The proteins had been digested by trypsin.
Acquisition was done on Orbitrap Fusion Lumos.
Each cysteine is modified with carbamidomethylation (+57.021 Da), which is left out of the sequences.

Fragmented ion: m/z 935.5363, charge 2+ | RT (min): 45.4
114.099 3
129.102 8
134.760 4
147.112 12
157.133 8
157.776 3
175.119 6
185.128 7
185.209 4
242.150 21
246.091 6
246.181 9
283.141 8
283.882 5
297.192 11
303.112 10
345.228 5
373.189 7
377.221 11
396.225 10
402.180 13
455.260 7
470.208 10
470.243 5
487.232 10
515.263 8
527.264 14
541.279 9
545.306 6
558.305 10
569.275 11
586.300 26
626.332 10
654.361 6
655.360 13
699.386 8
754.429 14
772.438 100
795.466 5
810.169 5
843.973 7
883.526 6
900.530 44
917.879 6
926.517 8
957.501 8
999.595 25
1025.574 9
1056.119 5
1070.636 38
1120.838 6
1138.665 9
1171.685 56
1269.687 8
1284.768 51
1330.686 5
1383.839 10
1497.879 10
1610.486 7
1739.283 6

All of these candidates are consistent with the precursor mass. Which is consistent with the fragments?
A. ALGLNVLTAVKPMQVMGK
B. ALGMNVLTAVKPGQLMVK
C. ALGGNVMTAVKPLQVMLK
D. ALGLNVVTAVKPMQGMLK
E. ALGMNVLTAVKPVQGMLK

Option B.

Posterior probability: 99%
Annotation: 129.102 y1-18, 147.112 y1, 157.133 a2, 185.128 b2, 242.150 b3, 246.091 int MN, 246.181 y2, 283.141 int PGQ, 303.112 int GMN, 373.189 b4, 377.221 y3, 396.225 int PGQL, 402.180 int GMNV, 470.208 b5-17, 487.232 b5, 527.264 int PGQLM, 558.305 a6, 569.275 b6-17, 586.300 b6, 626.332 int PGQLMV, 699.386 b7, 772.438 y7, 900.530 y8, 999.595 y9, 1070.636 y10, 1171.685 y11, 1284.768 y12, 1383.839 y13, 1497.879 y14